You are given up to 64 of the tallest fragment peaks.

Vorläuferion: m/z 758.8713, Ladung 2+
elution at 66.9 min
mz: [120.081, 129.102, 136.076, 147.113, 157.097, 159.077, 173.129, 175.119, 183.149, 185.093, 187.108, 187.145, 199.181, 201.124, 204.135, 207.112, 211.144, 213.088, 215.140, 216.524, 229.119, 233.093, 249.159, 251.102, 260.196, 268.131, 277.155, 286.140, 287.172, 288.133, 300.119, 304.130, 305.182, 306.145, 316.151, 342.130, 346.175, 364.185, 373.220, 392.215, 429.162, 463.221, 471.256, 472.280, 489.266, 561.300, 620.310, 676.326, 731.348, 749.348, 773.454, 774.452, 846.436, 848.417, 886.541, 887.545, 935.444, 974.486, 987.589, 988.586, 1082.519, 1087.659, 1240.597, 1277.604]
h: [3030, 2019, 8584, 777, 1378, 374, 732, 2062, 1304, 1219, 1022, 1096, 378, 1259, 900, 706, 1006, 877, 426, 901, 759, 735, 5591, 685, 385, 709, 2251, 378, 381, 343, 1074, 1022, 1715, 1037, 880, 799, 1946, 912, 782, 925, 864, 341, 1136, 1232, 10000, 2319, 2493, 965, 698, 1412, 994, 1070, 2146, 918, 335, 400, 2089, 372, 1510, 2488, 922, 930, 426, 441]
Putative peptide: LYSAFSVEMPSTGK
ID confidence: confident
Modified residues: none; Molecular formula: C68H105N15O22S; Monoisotopic mass: 1515.7279 Da; Share of listed intensity explained: 67%; Bond coverage: 12 of 13; Source protein: Protein-glutamine gamma-glutamyltransferase 4 (Tgm4, Q8BZH1); Protein positions: 571-584; Measured neutral mass: 1515.728 Da; Residues the ladder does not order: L1-Y2
Fragment assignments: immonium F at 120.081; y1-H2O at 129.102; immonium Y at 136.076; y1 at 147.113; PS-CO internal at 157.097; SA internal at 159.077; PS internal at 185.093; y2-NH3 at 187.108; VE-CO internal at 201.124; y2 at 204.135; VE internal at 229.119; YS-H2O internal at 233.093; a2 at 249.159; YS internal at 251.102; PST-H2O internal at 268.131; b2 at 277.155; PST internal at 286.140; y3-H2O at 287.172; SAF-H2O internal at 288.133; y3 at 305.182; SAF internal at 306.145; SVE internal at 316.151; b3-H2O at 346.175; b3 at 364.185; y4 at 392.215; FSVE internal at 463.221; y5-H2O at 471.256; y5 at 489.266; y6 at 620.310; y7-H2O at 731.348; y7 at 749.348; y8 at 848.417; y9 at 935.444; y10 at 1082.519; y12 at 1240.597

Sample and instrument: Sample origin: Mus musculus. Protease used: trypsin. Instrument: Q Exactive (fragmentation by HCD).